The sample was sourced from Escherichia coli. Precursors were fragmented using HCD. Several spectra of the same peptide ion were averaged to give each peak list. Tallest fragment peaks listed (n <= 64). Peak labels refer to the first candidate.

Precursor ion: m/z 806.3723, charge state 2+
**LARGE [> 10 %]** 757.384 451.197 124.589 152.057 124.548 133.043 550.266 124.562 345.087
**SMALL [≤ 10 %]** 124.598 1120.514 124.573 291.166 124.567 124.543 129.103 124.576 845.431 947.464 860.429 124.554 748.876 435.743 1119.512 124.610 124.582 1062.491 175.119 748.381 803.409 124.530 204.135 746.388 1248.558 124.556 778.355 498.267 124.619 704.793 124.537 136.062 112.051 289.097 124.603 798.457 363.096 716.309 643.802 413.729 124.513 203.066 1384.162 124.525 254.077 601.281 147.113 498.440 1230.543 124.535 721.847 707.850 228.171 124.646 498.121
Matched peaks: 175.119 = y1, 228.171 = b2, 601.281 = b5, 716.309 = b6, 798.457 = y7-H3PO4, 643.802 = y11-H3PO4^2, 707.850 = y12-H3PO4^2, 757.384 = precursor-H3PO4^2
Peptide: VKEEDDIEAAT[+79.9663]RR, probability 90%
PTMs: phosphorylation on T11
Monoisotopic mass: 1610.7301 Da
Bond coverage: 4 of 12
From protein: PTS system mannitol-specific EIICBA component (mtlA, P00550)
Protein's organism: Escherichia coli
Order not fixed by the main ion series: V1-K2, E3-D5, I7-R12